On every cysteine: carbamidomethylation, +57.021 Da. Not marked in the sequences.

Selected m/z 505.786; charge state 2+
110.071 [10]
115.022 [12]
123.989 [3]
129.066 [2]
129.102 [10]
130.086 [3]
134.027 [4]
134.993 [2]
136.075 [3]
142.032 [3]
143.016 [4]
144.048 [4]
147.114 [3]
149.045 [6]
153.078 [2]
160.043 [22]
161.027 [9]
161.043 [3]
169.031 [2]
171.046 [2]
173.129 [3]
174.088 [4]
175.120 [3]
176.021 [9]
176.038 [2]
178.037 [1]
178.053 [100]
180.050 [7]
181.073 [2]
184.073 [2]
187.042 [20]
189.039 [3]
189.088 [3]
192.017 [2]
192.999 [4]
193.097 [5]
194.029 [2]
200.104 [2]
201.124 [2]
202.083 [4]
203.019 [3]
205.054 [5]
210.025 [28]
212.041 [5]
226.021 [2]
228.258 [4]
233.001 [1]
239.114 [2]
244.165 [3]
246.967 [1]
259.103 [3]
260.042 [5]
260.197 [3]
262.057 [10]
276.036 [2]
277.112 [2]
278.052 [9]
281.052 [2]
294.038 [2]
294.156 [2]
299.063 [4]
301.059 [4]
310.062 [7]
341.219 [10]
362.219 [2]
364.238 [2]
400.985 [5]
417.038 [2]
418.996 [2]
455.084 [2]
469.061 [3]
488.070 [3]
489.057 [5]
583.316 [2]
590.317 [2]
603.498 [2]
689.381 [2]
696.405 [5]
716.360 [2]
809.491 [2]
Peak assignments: [(129.10, "y1-H2O"), (130.09, "y1-NH3"), (147.11, "y1"), (174.09, "a2"), (184.07, "b2-H2O"), (202.08, "b2"), (244.17, "y2"), (341.22, "y3"), (583.32, "y5"), (696.41, "y6"), (809.49, "y7")]
Peptide matches:
* NSILNQPPK (0.90)
PTMs: none; Chemical formula: C44H75N13O14; Monoisotopic mass: 1009.5556 Da; Matched intensity: 10%; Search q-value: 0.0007; Source protein: Acyl-CoA Delta(11) desaturase (DBV15_04859, A0A4S2JAN0); Position in protein: 27-35; Neutral mass: 1009.557 Da; Order not fixed by the main ion series: N1-S2, N5-Q6

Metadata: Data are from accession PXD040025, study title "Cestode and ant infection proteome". Organism(s): Temnothorax nylanderi. The study asks how the cestode Anomotaenia brevis changes its ant intermediate host Temnothorax nylanderi, which lives longer and changes behaviour and colour when infected. Haemolymph proteomes of infected ants and uninfected ants were compared to find parasite-secreted proteins and shifts in host proteins. The digest was prepared with trypsin. MS2 spectra: HCD, acquired on Q Exactive HF.